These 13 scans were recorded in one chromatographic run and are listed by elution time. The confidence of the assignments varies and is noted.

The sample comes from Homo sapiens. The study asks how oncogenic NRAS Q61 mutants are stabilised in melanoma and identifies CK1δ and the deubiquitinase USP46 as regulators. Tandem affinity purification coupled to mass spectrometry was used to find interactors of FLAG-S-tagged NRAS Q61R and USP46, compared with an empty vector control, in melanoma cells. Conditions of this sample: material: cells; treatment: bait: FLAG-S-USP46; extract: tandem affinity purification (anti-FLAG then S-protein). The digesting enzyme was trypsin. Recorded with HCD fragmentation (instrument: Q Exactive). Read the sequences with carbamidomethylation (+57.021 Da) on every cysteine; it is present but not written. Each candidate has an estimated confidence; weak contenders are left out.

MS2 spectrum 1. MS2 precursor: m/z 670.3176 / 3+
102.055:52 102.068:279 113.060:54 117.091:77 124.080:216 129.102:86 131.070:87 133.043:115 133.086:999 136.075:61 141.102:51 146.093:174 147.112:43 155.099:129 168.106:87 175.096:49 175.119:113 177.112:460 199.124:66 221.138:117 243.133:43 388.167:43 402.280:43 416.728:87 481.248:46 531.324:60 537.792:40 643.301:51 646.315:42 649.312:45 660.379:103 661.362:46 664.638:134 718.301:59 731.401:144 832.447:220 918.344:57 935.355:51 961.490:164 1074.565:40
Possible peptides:
1) [Formyl]-KMEDSVGCLETAEEVKR (45%)
2) KMEDS[Formyl]VGCLETAEEVKR (10%)
Positional isomers that this scan does not fully resolve.
Labelled peaks, taking the likeliest candidate: E immonium 102.06, a1 129.10, C(cam) immonium 133.04, y1 175.12, b7++ 388.17, y3 402.28, y7++ 416.73, y8++ 481.25, y4 531.32, y9++ 537.79, y11++ 646.32, parent-NH3+++ 664.64, b6 718.30, y6 731.40, y7 832.45, b8 935.36, y8 961.49, y9 1074.57

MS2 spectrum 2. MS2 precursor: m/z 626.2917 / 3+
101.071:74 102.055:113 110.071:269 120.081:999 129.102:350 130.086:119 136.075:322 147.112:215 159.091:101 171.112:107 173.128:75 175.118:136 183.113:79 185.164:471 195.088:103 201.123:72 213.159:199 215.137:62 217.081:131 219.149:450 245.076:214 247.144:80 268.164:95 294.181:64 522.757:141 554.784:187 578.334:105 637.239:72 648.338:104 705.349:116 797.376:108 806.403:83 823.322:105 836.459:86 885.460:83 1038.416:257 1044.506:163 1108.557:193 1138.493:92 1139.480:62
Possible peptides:
1) FVDEYDPTIEDSYRK (80%)
Labelled peaks: E immonium 102.06, F immonium 120.08, y1-H2O 129.10, y1-NH3 130.09, Y immonium 136.08, y1 147.11, a2 219.15, b2 247.14, y9++ 554.78, y6 797.38, y9 1108.56

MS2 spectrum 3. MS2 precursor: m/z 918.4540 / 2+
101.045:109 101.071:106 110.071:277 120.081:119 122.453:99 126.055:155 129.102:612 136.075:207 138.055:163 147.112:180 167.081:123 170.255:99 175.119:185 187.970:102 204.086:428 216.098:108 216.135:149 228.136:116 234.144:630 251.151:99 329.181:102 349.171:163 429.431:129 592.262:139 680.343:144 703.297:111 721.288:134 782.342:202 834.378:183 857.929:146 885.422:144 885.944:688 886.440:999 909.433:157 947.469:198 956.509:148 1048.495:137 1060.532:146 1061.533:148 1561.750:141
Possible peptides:
1) KM[Oxidation]EEEILLLEDQN[Deamidated]SK (98%)
Labelled peaks: Q immonium 101.07, y1-H2O 129.10, y1 147.11, y2-H2O 216.14, y2 234.14, y3 349.17, y5 592.26, b11++ 680.34, y6-H2O 703.30, y6 721.29, y7 834.38, parent-H2O++ 909.43, y8 947.47, y9 1060.53, y9 iso1 1061.53

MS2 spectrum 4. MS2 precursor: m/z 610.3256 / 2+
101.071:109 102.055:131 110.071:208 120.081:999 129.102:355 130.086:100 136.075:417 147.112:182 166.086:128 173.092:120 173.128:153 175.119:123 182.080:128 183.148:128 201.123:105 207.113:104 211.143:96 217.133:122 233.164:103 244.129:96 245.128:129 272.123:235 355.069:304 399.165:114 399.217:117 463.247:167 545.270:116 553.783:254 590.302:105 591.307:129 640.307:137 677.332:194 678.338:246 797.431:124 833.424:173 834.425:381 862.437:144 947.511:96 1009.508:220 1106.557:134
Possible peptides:
1) IPFIRPADQY (55%)
Labelled peaks: Q immonium 101.07, F immonium 120.08, Y immonium 136.08, y1 182.08, a2 183.15, b2 211.14, y9-NH3++ 545.27, y9++ 553.78, y7 862.44, y8 1009.51, y9 1106.56

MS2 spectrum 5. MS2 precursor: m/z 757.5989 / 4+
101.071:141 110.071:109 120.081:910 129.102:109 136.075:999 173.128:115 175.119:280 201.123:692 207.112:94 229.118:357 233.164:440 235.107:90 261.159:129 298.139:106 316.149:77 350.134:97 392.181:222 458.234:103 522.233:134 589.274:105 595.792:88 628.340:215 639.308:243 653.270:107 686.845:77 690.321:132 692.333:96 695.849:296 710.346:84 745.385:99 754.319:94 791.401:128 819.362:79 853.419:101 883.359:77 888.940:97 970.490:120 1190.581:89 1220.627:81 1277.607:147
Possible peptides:
1) FLSN[Deamidated]GHVTIPGQQDKDMFQETMEAM[Oxidation]R (75%)
Labelled peaks: Q immonium 101.07, H immonium 110.07, F immonium 120.08, y1 175.12, a2 233.16, b2 261.16, internal-LSN[Deamidated]-H2O 298.14, internal-LSN[Deamidated] 316.15, y4-CH4SO 458.23, y4 522.23, y5-CH4SO 589.27, y5 653.27, y6-CH4SO 690.32, y6 754.32, y7-CH4SO 819.36, y7 883.36, b9 970.49

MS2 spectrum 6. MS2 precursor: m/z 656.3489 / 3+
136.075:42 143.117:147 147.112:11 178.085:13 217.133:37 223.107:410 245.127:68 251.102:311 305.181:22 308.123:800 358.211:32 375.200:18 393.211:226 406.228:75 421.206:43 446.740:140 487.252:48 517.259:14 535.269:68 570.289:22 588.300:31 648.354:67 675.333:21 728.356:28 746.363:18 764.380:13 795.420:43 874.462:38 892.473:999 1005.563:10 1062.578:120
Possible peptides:
1) AQDLARSYGIPFIETSAK (99%)
Labelled peaks: Y immonium 136.08, y1 147.11, internal-PF-CO 217.13, internal-SY-CO 223.11, internal-PF 245.13, internal-SY 251.10, y3 305.18, internal-SYG 308.12, internal-IPF 358.21, y4 406.23, internal-SYGI 421.21, y8++ 446.74, internal-PFIE 487.25, y5-H2O 517.26, y5 535.27, internal-PFIET 588.30, y6 648.35, internal-PFIETS 675.33, y7 795.42, y8-H2O 874.46, y8 892.47, y9 1005.56, y10 1062.58

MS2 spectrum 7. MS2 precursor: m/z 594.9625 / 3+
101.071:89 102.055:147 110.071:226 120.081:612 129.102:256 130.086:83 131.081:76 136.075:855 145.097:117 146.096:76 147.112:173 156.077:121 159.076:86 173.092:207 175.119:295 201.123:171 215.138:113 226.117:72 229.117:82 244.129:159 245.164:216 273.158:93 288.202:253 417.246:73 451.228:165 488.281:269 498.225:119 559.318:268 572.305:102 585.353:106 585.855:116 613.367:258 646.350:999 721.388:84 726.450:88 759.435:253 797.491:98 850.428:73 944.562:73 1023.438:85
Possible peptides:
1) [Formyl]-VFDKDGNGYISAAELR (35%)
Labelled peaks: E immonium 102.06, F immonium 120.08, internal-SA-CO 131.08, Y immonium 136.08, internal-SA 159.08, y1 175.12, internal-IS 201.12, internal-DK 244.13, y2 288.20, y3 417.25, y4 488.28, y5 559.32, y6 646.35, y7 759.44

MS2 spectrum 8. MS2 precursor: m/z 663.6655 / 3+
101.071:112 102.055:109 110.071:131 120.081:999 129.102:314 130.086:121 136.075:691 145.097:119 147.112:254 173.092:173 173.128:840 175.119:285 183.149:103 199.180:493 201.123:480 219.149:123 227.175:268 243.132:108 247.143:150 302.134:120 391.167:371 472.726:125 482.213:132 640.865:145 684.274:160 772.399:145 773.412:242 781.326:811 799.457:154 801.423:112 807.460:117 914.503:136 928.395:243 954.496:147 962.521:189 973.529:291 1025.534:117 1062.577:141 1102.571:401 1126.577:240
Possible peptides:
1) ITKDEVLYVFPSDFCR (90%)
Labelled peaks: E immonium 102.06, F immonium 120.08, Y immonium 136.08, y1 175.12, y6++ 391.17, y3 482.21, y5 684.27, y6 781.33, b7 799.46, y7 928.40, b8 962.52

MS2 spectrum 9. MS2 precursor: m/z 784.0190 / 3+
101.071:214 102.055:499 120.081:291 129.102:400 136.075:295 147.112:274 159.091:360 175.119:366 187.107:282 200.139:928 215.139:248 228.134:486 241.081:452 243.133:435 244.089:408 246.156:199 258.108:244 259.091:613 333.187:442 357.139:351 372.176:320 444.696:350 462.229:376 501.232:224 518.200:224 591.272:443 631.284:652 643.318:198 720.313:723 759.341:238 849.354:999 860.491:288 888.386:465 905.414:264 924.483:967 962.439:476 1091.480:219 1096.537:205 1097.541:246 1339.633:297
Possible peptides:
1) M[Oxidation]QQNIQELEEQ[Deamidated]LEEEESAR (85%)
2) M[Oxidation]QQNIQELEEQLEEEESAR via the M+1 peak (15%)
A deamidated peptide is hard to tell from a heavier isotope of the unmodified one.
Labelled peaks, taking the likeliest candidate: Q immonium 101.07, E immonium 102.06, y1 175.12, y2 246.16, y3 333.19, internal-ELE 372.18, y4 462.23, b4 518.20, y5 591.27, b5 631.28, y6 720.31, b6 759.34, y7 849.35, b7 888.39, y8 962.44, y9 1091.48

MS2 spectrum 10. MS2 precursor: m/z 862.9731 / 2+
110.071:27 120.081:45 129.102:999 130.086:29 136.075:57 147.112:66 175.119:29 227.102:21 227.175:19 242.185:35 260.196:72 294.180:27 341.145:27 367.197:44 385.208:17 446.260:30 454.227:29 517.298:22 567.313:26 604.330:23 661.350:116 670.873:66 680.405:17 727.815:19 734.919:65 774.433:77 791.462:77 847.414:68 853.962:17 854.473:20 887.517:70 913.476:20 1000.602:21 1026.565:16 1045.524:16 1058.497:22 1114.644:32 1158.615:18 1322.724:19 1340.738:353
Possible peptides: no peptide assigned

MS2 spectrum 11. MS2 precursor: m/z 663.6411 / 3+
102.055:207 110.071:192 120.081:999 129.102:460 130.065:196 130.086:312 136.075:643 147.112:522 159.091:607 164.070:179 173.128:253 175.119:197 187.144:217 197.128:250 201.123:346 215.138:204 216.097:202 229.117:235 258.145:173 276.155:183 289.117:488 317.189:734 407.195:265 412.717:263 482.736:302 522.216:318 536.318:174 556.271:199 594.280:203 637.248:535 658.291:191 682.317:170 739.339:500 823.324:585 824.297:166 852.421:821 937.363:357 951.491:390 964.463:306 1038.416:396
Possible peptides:
1) [Formyl]-YPIEHGIITNWDDMEK (80%)
Labelled peaks: E immonium 102.06, H immonium 110.07, y1-H2O 129.10, y1-NH3 130.09, Y immonium 136.08, y1 147.11, W immonium 159.09, a1 164.07, internal-IT-CO 187.14, internal-IT-H2O 197.13, internal-IT 215.14, internal-TN 216.10, y2-H2O 258.15, y2 276.16, b2 289.12, y3 407.20, y4 522.22, y5 637.25, y6 823.32, y7 937.36, b8 951.49, y8 1038.42

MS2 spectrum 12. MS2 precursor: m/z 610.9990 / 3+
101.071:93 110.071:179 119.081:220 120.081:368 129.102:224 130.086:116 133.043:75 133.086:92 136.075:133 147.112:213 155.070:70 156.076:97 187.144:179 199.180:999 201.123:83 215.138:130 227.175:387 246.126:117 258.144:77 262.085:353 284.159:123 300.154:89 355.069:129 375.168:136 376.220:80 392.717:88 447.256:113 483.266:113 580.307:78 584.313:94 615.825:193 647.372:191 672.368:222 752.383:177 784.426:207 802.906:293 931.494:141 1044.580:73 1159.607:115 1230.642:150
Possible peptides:
1) LLTCLADLFHSIATQK (99%)
Labelled peaks: Q immonium 101.07, H immonium 110.07, F immonium 120.08, y1-H2O 129.10, y1-NH3 130.09, C(cam) immonium 133.04, y1 147.11, internal-LT-CO 187.14, a2 199.18, internal-SI 201.12, internal-LT 215.14, b2 227.18, y2-NH3 258.14, internal-TC 262.09, internal-LAD 300.15, internal-LTC 375.17, y3 376.22, y7++ 392.72, y4 447.26, y10++ 580.31, y11++ 615.83, y6 647.37, b6 672.37, y13++ 752.38, y7 784.43, y14++ 802.91, y8 931.49, y9 1044.58, y10 1159.61, y11 1230.64

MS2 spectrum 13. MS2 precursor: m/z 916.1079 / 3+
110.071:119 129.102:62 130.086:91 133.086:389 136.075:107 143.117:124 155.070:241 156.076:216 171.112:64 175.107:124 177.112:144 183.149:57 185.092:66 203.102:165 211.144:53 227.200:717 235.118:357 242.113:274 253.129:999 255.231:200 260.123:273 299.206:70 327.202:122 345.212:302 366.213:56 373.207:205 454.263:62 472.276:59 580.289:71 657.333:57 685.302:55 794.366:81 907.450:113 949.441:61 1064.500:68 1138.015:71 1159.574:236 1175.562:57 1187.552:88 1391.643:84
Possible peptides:
1) TTGIVM[Oxidation]DSGDGVTHTVPIYEGYALPH (90%)
Labelled peaks: H immonium 110.07, Y immonium 136.08, internal-GI-CO 143.12, y1 156.08, internal-GI 171.11, a2 175.11, internal-PI-CO 183.15, b2-H2O 185.09, b2 203.10, internal-PI 211.14, y2-H2O 235.12, b3-H2O 242.11, y2 253.13, b3 260.12, a4 345.21, y3 366.21, b4 373.21, b5-H2O 454.26, b5 472.28, y10++ 580.29, y6 657.33, b14-H2O++ 685.30, b16++ 794.37, y8 949.44, y20++ 1064.50, y21++ 1138.02, y10 1159.57, y22++ 1187.55